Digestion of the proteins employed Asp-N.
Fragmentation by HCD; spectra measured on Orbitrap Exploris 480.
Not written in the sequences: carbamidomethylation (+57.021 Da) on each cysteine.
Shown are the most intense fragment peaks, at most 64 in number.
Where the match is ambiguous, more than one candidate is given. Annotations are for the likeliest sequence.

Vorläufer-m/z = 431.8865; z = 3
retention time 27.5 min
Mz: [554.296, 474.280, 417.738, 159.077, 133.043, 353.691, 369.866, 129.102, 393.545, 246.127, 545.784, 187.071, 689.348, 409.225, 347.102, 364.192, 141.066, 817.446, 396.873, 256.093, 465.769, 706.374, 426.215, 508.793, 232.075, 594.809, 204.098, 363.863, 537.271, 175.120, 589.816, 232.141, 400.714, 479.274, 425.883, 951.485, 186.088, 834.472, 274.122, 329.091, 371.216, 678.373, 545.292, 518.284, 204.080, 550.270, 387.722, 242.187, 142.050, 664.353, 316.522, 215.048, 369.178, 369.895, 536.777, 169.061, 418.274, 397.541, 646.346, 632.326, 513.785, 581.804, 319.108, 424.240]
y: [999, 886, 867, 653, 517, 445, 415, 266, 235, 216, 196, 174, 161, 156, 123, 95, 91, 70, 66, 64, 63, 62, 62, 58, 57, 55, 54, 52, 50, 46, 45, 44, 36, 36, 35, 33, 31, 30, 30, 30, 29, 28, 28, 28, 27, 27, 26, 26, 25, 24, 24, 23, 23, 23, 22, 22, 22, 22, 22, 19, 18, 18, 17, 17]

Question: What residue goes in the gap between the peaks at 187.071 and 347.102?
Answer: Observed difference: 160.031. Matching residue: cysteine (C) with carbamidomethylation. Residue mass: 160.031.

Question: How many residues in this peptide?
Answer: The peptide is 11 residues long.

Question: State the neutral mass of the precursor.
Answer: It comes to 1292.638 Da, via (m/z − 1.00728) × 3.

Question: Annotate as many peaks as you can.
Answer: y1 +R 175.12, y2 +G 232.14, y6 706.37, y6^2 353.69, y7 +K 834.47, y7^2 417.74, y8^2 +L 474.28, y8^3 316.52, y9^2 +C 554.30, y9^3 369.87, y10^2 +A 589.82, y10^3 393.55, b2 +DA 187.07, b3 +C 347.10, y3-17 371.22, y4-17 518.28, y5-17 632.33, y6-17 689.35, y7-17 817.45, y7-17^2 409.23, y8-17^2 465.77, y9-17^2 545.78, b2-18 169.06, b3-18 329.09, a2 159.08, a3 319.11, precursor-18^3 425.88, precursor-17^3 426.22, internal-AC-28 204.08, internal-AC 232.08, internal-LK 242.19, internal-CL-28 246.13, internal-CL 274.12, C(cam) immonium 133.04

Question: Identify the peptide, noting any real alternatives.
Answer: DACLKGNFRGR (99%)